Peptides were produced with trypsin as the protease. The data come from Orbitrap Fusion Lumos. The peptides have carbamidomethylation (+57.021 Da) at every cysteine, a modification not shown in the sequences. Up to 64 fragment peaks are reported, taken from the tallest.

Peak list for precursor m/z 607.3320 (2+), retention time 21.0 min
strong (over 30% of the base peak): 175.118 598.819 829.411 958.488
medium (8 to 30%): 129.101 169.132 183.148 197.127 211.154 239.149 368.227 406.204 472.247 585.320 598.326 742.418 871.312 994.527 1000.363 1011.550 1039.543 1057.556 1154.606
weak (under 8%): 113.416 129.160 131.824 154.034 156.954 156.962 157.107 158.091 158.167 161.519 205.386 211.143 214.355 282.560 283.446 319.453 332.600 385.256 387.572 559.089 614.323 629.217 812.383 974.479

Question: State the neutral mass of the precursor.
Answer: Mass (neutral) 1212.649 Da, computed as (m/z − 1.00728) × 2.

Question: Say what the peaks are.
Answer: 175.118 (y1), 385.256 (y3), 742.418 (y7), 958.488 (y9), 1057.556 (y10), 472.247 (b4), 614.323 (b6), 829.411 (b8), 1039.543 (b10), 157.107 (y1-H2O), 158.091 (y1-NH3), 368.227 (y3-NH3), 239.149 (b2-NH3), 812.383 (b8-NH3), 406.204 (b8-H2O++), 1011.550 (a10), 598.326 (prec-H2O++), 598.819 (prec-NH3++), 183.148 (PI-CO internal), 211.143 (PI internal)

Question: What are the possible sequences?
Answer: RVSEAATNPIR - 99%

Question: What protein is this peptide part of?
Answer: Cytoplasmic peptidoglycan synthetase domain protein (Fjoh_0414, A5FMW6), residues 229 to 239.

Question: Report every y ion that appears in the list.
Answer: y1, y3, y7, y9 and y10.

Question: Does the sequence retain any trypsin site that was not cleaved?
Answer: Cleavage was missed after R1, for a total of 1.

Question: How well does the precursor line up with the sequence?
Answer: The deviation from the calculated m/z of 607.3360 is -6.6 ppm.